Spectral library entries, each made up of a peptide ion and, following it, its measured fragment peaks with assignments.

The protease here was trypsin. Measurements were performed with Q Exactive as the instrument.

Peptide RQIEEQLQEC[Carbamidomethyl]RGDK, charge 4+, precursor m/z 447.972
126.055, 79 / 129.066, 317 / 129.103, 850 y1-H2O / 130.050, 380 / 130.087, 380 y1-NH3 / 133.043, 65 imm. C(cam) / 134.045, 72 / 136.076, 402 /
141.102, 143 / 147.077, 70 / 147.113, 509 y1 / 149.024, 959 / 149.045, 76 / 151.042, 77 / 152.057, 75 / 157.109, 265 /
159.113, 139 / 167.034, 155 / 169.134, 65 / 175.119, 81 / 177.004, 79 / 182.081, 206 / 195.077, 79 / 197.129, 238 /
201.124, 227 / 203.992, 77 / 203.999, 601 / 204.008, 118 / 204.012, 125 / 208.953, 67 / 210.026, 468 / 214.156, 68 /
225.099, 184 / 226.119, 305 / 235.119, 69 / 240.098, 243 / 241.082, 260 / 242.150, 200 / 244.165, 80 / 257.172, 86 a2 /
258.109, 204 / 268.141, 65 b2-NH3 / 285.167, 999 b2 / 338.182, 405 / 342.130, 185 / 351.131, 66 / 353.182, 122 / 359.156, 189 /
360.029, 205 / 361.025, 290 / 362.025, 498 / 370.257, 537 a3 / 398.252, 791 b3 / 518.272, 135 / 527.295, 430 b4 / 536.284, 224 /
635.294, 138 y5 / 656.337, 194 b5 / 746.326, 76 y6-H2O / 764.336, 239 y6 / 781.386, 66 / 784.395, 66 b6 / 875.366, 71 y7-NH3 / 892.397, 290 y7
Confidence in the match: very strong

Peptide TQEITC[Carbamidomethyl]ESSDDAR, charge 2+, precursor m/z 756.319
106.641, 97 / 113.742, 118 / 113.744, 105 / 114.734, 103 / 116.196, 105 / 119.082, 528 / 122.842, 106 / 129.414, 136 /
129.416, 121 / 148.563, 151 / 155.289, 101 / 162.467, 118 / 166.963, 98 / 172.024, 95 / 172.088, 99 / 172.298, 131 /
175.119, 153 y1 / 195.077, 187 / 230.114, 999 b2 / 233.720, 96 / 246.156, 730 y2 / 250.276, 110 / 291.182, 116 / 304.330, 332 /
326.171, 111 / 341.429, 107 / 350.653, 102 / 355.279, 116 / 359.157, 846 b3 / 391.516, 125 / 555.708, 133 / 621.268, 102 /
777.081, 114 / 779.317, 117 y7 / 837.615, 111 / 855.098, 99 / 873.529, 102 / 890.469, 115 / 925.573, 144 / 939.349, 173 y8 /
1040.395, 844 y9 / 1044.746, 98 / 1153.478, 432 y10 / 1230.257, 100 / 1242.781, 123 / 1282.518, 414 y11 / 1454.122, 122
Confidence in the match: very strong

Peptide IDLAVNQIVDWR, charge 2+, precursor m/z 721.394
101.071, 28 imm. Q / 110.072, 62 / 113.725, 24 / 113.730, 24 / 120.081, 114 / 129.102, 18 / 130.065, 19 / 130.086, 30 /
136.076, 130 / 143.118, 36 internal AV-CO / 157.134, 70 internal LA-CO / 159.092, 62 imm. W / 171.113, 37 internal AV / 173.129, 25 / 175.119, 204 y1 / 183.113, 26 /
183.149, 26 / 185.128, 120 internal LA / 201.123, 186 a2 / 203.725, 20 / 203.730, 136 / 203.737, 171 / 203.742, 25 / 203.757, 44 /
203.761, 58 / 203.765, 36 / 203.769, 51 / 214.119, 26 internal VN / 229.118, 406 b2 / 243.109, 76 internal NQ / 249.160, 61 / 255.134, 22 /
277.154, 66 / 284.197, 31 internal LAV / 300.155, 251 internal DLA / 304.343, 58 / 314.207, 21 a3 / 328.186, 28 internal IVD / 331.161, 18 / 342.177, 29 internal VNQ /
342.202, 371 b3 / 344.171, 32 y2-NH3 / 356.193, 60 internal NQI / 361.198, 999 y2 / 367.234, 19 / 368.218, 22 / 385.244, 26 a4 / 399.224, 112 internal DLAV /
413.240, 167 b4 / 476.225, 103 y3 / 512.309, 24 b5 / 575.294, 127 y4 / 688.378, 128 y5 / 736.494, 18 / 799.410, 22 y6-NH3 / 816.436, 101 y6 /
913.451, 70 y7-NH3 / 930.480, 561 y7 / 946.207, 23 / 1029.547, 293 y8 / 1100.585, 232 y9 / 1213.665, 32 y10 / 1310.661, 18 / 1328.692, 64 y11
Confidence in the match: very strong

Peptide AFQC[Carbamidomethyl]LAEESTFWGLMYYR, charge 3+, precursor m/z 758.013
158.092, 33 y1-NH3 / 159.092, 992 imm. W / 170.060, 30 / 175.087, 68 / 175.119, 244 y1 / 181.061, 28 / 187.087, 66 / 191.118, 279 a2 /
201.087, 92 internal AE / 203.776, 119 / 203.783, 155 / 203.787, 73 / 203.792, 63 / 203.796, 51 / 213.087, 21 / 219.113, 35 b2 /
221.129, 23 / 241.082, 30 internal EE-H2O / 244.108, 32 internal WG / 246.127, 78 internal C[Carbamidomethyl]L-CO / 259.092, 29 internal EE / 272.070, 21 / 274.122, 33 internal C[Carbamidomethyl]L / 276.134, 35 internal FQ /
289.096, 29 internal QC[Carbamidomethyl] / 295.111, 22 internal MY / 299.139, 32 / 302.153, 26 internal GLM / 304.342, 46 / 306.160, 28 internal FW-CO / 321.156, 102 y2-NH3 / 328.114, 23 /
330.129, 60 internal AEE / 334.154, 28 internal FW / 338.182, 114 y2 / 345.159, 120 internal C[Carbamidomethyl]LA / 347.171, 89 b3 / 385.154, 72 / 402.181, 31 internal QC[Carbamidomethyl]L / 416.193, 21 /
456.191, 97 / 484.219, 30 y3-NH3 / 501.246, 199 y3 / 507.202, 79 b4 / 527.229, 24 / 592.290, 22 a5 / 603.242, 21 / 620.285, 84 b5 /
632.286, 318 y4 / 646.303, 23 / 691.323, 85 b6 / 745.370, 163 y5 / 802.392, 999 y6 / 820.365, 86 b7 / 949.408, 71 b8 / 971.448, 23 y7-NH3 /
988.471, 617 y7 / 1101.462, 30 / 1119.473, 29 b10-H2O / 1135.538, 134 y8 / 1236.586, 56 y9 / 1287.595, 19 / 1324.622, 31 / 2300.369, 25
Confidence in the match: very strong

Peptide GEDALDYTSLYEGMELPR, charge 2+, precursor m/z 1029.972
153.463, 68 / 159.076, 85 a2 / 159.874, 65 / 162.242, 65 / 162.276, 74 / 172.285, 100 / 175.119, 106 y1 / 179.953, 79 /
187.071, 510 b2 / 195.988, 84 / 204.087, 80 / 204.747, 999 / 212.103, 77 / 218.575, 77 / 266.155, 74 / 272.172, 444 y2 /
277.886, 81 / 300.156, 98 internal DAL / 302.098, 646 b3 / 321.285, 75 / 345.140, 146 a4 / 357.177, 103 / 373.135, 304 b4 / 382.302, 79 /
385.256, 129 y3 / 391.171, 72 / 430.247, 66 / 441.198, 96 / 617.437, 77 / 666.761, 80 / 681.663, 80 / 702.360, 471 y6 /
709.563, 80 / 734.992, 71 / 831.402, 400 y7 / 845.600, 78 / 994.464, 448 y8 / 1107.550, 144 y9 / 1169.590, 101 / 1194.580, 387 y10 /
1195.584, 396 y10 13C / 1267.784, 84 / 1295.628, 404 y11 / 1458.689, 284 y12 / 1573.716, 312 y13 / 1574.719, 410 y13 13C / 1591.519, 77 / 1807.898, 79 /
1849.440, 84 / 1910.367, 98 / 2068.199, 82
Confidence in the match: very strong